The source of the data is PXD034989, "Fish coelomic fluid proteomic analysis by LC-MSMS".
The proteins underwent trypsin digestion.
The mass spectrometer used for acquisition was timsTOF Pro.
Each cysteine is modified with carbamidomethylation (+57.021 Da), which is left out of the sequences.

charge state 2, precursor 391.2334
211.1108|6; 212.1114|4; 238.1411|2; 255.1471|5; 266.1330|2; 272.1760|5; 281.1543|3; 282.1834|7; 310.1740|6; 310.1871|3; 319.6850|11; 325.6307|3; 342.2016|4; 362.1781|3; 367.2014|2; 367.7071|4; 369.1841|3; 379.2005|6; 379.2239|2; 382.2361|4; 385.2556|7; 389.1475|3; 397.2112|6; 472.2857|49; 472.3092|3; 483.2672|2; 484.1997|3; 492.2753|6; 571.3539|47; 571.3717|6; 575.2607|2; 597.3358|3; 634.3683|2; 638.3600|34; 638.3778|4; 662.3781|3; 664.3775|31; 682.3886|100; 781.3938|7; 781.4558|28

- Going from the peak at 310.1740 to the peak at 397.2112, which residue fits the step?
  A residue mass of 87.0320, that of serine (S), matches the observed gap of 87.0372.

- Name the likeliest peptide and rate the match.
  #1 [Gln->pyro-Glu]-QVVSLPR | 95%

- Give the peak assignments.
  211.11 is b2, 255.15 is y2-NH3, 272.18 is y2, 282.18 is a3, 310.17 is b3, 379.20 is b4-H2O, 385.26 is y3, 397.21 is b4, 472.29 is y4, 492.28 is b5-H2O, 571.35 is y5, 781.46 is p

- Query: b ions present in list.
  b2, b3 and b4.

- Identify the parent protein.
  receptor protein-tyrosine kinase (ephb4a, A0A8K9WLS4, Oncorhynchus mykiss), residues 16 to 22; the same sequence is also encoded elsewhere (other genes: 1).